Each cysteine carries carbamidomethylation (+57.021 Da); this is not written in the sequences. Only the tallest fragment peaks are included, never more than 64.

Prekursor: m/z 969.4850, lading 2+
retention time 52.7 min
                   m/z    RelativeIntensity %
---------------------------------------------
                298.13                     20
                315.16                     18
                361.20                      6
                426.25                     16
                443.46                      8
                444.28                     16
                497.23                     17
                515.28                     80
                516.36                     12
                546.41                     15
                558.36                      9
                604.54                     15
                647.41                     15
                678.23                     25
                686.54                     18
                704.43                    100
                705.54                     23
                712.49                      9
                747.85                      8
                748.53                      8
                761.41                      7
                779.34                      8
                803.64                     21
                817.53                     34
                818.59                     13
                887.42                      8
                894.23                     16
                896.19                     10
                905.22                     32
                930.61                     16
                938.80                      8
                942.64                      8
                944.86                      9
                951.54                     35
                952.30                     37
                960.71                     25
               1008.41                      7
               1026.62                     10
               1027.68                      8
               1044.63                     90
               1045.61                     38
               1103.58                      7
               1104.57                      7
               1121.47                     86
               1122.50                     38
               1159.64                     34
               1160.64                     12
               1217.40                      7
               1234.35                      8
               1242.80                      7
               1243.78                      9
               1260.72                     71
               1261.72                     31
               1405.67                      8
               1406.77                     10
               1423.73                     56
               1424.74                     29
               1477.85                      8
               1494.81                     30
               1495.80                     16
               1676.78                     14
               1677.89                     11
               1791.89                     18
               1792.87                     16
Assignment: (ac)-SWQAYTDNLIGTGKVDK [99%]
PTMs: acetylation on the N-terminus
Chemical formula: C86H132N22O29
Monoisotopic mass: 1936.9531 Da
Mass error: +1.2 ppm
Source protein: Profilin (PFY1, P07274)
Measured neutral mass: 1936.955 Da
Fragment matches:
361.20: y3
546.41: y5
647.41: y6
704.43: y7
817.53: y8
930.61: y9
1044.63: y10
1159.64: y11
1260.72: y12
1423.73: y13
712.49: y13²⁺
1494.81: y14
747.85: y14²⁺
905.22: y16²⁺
444.28: b3
515.28: b4
678.23: b5
779.34: b6
1008.41: b8
1121.47: b9
1676.78: b15
1791.89: b16
1026.62: y10-H2O
1242.80: y12-H2O
1243.78: y12-NH3
1405.67: y13-H2O
1406.77: y13-NH3
1477.85: y14-NH3
298.13: b2-H2O
426.25: b3-H2O
497.23: b4-H2O
761.41: b6-H2O
1103.58: b9-H2O
960.71: p-H2O²⁺
516.36: b4 13C
705.54: y7 13C
818.59: y8 13C
1027.68: y10-H2O 13C
1045.61: y10 13C
1122.50: b9 13C
1160.64: y11 13C
1261.72: y12 13C
1424.74: y13 13C
1495.80: y14 13C
1677.89: b15 13C
1792.87: b16 13C

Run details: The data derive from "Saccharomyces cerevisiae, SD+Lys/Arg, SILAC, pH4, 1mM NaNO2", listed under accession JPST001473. The origin of the sample is Saccharomyces cerevisiae. Conditions of this sample: material: whole cells; medium: SD medium pH 4.0 with arginine and lysine; time: 1 h; extract: SDS-PAGE gel slice, trypsin digest; silac mix: light untreated control and heavy 1 mM NaNO2. The enzyme used for digestion was trypsin. Spectra from LTQ Orbitrap, fragmentation method CID. Low-resolution MS/MS; allow 0.5 m/z on fragment masses.